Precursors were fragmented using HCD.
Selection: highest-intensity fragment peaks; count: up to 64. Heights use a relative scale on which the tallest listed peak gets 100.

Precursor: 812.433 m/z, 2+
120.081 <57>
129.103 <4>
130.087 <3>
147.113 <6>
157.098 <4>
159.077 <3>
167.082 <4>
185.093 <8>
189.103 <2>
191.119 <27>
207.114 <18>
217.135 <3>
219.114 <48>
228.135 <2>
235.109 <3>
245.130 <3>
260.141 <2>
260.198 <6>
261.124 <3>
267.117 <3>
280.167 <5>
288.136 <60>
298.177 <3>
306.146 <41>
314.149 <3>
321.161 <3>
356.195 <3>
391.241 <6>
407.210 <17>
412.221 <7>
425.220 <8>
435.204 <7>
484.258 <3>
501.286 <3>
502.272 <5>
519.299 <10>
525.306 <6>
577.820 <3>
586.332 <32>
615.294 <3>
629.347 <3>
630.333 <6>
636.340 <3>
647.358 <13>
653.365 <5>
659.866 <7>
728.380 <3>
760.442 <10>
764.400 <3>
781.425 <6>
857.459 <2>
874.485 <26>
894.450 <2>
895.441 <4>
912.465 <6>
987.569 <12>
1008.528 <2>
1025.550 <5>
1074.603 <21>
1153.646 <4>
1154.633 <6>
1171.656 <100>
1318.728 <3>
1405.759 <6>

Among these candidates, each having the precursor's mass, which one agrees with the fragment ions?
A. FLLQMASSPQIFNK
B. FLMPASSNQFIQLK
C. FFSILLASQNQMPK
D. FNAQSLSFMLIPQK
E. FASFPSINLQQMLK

E, which is FASFPSINLQQMLK.

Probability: 99%
Marked peaks:
147.113,y1
260.198,y2
391.241,y3
519.299,y4
647.358,y5
760.442,y6
874.485,y7
987.569,y8
1074.603,y9
1171.656,y10
586.332,y10^2
1318.728,y11
659.866,y11^2
1405.759,y12
219.114,b2
306.146,b3
129.103,y1-18
130.087,y1-17
501.286,y4-18
502.272,y4-17
630.333,y5-17
857.459,y7-17
1153.646,y10-18
1154.633,y10-17
577.820,y10-17^2
288.136,b3-18
435.204,b4-18
191.119,a2
157.098,int. PS-28
159.077,int. AS
167.082,int. PS-18
185.093,int. PS
207.114,int. SF-28
217.135,int. FP-28
228.135,int. IN
235.109,int. SF
245.130,int. FP
280.167,int. PSI-18
298.177,int. PSI
356.195,int. NLQ
412.221,int. PSIN
525.306,int. PSINL
653.365,int. PSINLQ
120.081,imm F